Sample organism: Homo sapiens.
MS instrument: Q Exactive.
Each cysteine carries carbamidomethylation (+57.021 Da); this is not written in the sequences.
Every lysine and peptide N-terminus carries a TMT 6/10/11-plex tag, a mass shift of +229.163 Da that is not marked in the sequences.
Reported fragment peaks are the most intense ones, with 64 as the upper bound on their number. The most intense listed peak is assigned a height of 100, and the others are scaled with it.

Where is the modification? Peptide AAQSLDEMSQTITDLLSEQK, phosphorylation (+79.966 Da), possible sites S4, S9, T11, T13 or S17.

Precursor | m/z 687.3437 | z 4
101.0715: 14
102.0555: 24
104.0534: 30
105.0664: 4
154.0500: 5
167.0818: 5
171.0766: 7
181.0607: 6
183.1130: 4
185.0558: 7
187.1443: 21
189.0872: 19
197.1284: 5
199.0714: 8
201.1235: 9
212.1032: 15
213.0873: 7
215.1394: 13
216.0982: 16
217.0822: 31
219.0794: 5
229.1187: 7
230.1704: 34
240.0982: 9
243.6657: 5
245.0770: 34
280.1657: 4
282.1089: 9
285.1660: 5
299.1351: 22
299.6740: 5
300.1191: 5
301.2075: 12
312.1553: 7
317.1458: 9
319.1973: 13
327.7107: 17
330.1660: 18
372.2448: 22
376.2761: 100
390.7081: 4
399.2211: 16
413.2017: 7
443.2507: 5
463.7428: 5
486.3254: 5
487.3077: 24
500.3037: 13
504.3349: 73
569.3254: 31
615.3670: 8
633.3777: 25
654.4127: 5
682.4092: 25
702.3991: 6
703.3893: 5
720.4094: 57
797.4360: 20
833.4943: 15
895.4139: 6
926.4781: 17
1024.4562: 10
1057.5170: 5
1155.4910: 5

The modification sits at S4, so the peptide is AAQS(+79.97)LDEMSQTITDLLSEQK. The ion evidence from b6+ at 895.4139, b7+ at 1024.4562 and b8+ at 1155.4910 matches a modified S4 and not a modification on S9. b6+ at 895.4139, b7+ at 1024.4562 and b8+ at 1155.4910 can be matched with the modification on S4, but not with it on T11. Looking at b6+ at 895.4139, b7+ at 1024.4562 and b8+ at 1155.4910, the match is with S4, not with T13.

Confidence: almost certain
Ion assignments: imm Q at 101.0715; imm E at 102.0555; imm M at 104.0534; int. LS-H2O at 183.1130; int. TI-CO at 187.1443; int. TD-CO at 189.0872; int. TI-H2O at 197.1284; int. TD-H2O at 199.0714; int. LS at 201.1235; int. TI at 215.1394; int. SQ at 216.0982; int. TD at 217.0822; int. MS at 219.0794; int. LD at 229.1187; intact tag at 230.1704; int. DE at 245.0770; int. SQT-H2O at 299.1351; b1+ at 301.2075; int. ITD-H2O at 312.1553; int. SQT at 317.1458; int. ITD at 330.1660; b2+ at 372.2448; y1+ at 376.2761; int. ITDL at 443.2507; y2-H2O+ at 486.3254; y2-NH3+ at 487.3077; b3+ at 500.3037; y2+ at 504.3349; b4-H3PO4+ at 569.3254; y3-H2O+ at 615.3670; y3+ at 633.3777; b5-H3PO4+ at 682.4092; y4-H2O+ at 702.3991; y4-NH3+ at 703.3893; y4+ at 720.4094; b6-H3PO4+ at 797.4360; y5+ at 833.4943; b6+ at 895.4139; y14++ at 926.4781; b7+ at 1024.4562; b8-H3PO4+ at 1057.5170; b8+ at 1155.4910